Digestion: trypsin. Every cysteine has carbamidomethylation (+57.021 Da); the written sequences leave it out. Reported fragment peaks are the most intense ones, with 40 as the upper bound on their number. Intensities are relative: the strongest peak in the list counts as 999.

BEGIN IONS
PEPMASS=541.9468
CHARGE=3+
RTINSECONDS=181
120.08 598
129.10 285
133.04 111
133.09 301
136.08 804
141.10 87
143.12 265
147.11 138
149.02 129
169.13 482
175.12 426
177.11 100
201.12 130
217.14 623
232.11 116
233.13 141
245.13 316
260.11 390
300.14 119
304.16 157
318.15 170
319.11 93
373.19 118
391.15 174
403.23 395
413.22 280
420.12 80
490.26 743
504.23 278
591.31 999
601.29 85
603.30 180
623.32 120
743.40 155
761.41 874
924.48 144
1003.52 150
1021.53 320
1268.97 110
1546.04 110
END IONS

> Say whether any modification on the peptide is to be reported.
Nope.

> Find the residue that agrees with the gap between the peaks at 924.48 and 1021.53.
Spacing 97.05 -> proline (P), residue mass 97.05.

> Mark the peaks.
175.12 y1 +R, 304.16 y2 +E, 403.23 y3 +V, 490.26 y4 +S, 591.31 y5 +T, 761.41 y7 +GL, 924.48 y8 +Y, 1021.53 y9 +P, 245.13 b2 +IM, 504.23 b4 +VC, 603.30 b5 +V, 743.40 y7-18, 1003.52 y9-18, 217.14 a2, 232.11 int(VC-28), 260.11 int(VC), 318.15 int(PYG), 391.15 int(MVC), 133.04 imm C(cam), 136.08 imm Y

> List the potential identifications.
IMVCVPYGLTSVER, 99%

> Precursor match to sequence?
Error +1.6 ppm vs. calculated m/z 541.9460.

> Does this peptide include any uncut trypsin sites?
Zero.

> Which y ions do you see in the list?
y1, y2, y3, y4, y5, y7, y8 and y9.